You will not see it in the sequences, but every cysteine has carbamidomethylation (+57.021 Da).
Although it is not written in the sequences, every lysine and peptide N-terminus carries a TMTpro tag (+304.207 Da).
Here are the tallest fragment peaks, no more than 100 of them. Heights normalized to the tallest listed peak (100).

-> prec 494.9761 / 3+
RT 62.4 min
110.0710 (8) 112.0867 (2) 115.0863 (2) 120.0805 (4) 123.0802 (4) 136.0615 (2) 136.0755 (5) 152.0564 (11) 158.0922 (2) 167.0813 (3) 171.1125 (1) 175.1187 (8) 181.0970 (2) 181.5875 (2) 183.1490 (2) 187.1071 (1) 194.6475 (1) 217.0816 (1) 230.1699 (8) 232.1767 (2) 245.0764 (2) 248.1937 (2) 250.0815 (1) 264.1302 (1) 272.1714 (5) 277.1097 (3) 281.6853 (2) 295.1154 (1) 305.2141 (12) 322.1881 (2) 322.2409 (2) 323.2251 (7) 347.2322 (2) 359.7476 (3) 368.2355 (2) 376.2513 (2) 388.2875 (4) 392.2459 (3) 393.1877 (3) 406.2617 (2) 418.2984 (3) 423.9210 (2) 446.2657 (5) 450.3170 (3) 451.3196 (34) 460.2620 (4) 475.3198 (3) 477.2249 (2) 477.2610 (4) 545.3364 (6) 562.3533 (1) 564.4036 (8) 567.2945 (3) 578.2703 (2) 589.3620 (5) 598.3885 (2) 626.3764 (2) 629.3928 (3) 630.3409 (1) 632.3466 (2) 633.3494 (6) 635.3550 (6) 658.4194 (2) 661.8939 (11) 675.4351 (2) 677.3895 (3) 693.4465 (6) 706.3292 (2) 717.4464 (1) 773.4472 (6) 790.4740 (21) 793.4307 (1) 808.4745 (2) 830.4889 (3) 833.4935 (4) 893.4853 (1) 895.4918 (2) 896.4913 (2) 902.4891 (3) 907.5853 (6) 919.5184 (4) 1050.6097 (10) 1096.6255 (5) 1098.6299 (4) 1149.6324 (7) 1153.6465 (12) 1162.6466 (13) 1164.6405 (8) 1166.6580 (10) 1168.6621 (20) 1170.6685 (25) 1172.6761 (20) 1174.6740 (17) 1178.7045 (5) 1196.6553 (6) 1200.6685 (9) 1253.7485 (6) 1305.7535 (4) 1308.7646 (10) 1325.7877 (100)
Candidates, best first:
1. TRLDELK | 99%
PTMs: only the fixed ones; Precursor mass error: +0.1 ppm; Intensity explained: 19%; Bonds covered: 6 of 6; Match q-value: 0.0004; Protein: Nucleobindin-2 (Nucb2, P81117); Protein positions: 101-107; Species: Mus musculus; Observed mass: 1481.906 Da
Peak labels: 451.3196 y1 | 790.4740 b4 | 305.2141 cleaved tag | 564.4036 y2 | 773.4472 b4-NH3 | 693.4465 y3 | 545.3364 b2-NH3 | 919.5184 b5 | 460.2620 b5++ | 902.4891 b5-NH3 | 808.4745 y4 | 281.6853 b2++ | 112.0867 R-NH3 immonium | 658.4194 b3-NH3 | 406.2617 b1 | 675.4351 y3-H2O

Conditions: Sample: Mus musculus. Conditions of this sample: material: chondrocytes; extract: phosphopeptide enriched (Fe-NTA); fraction: 07. Protein cleavage by trypsin. Measurements were performed with Orbitrap Fusion Lumos as the instrument.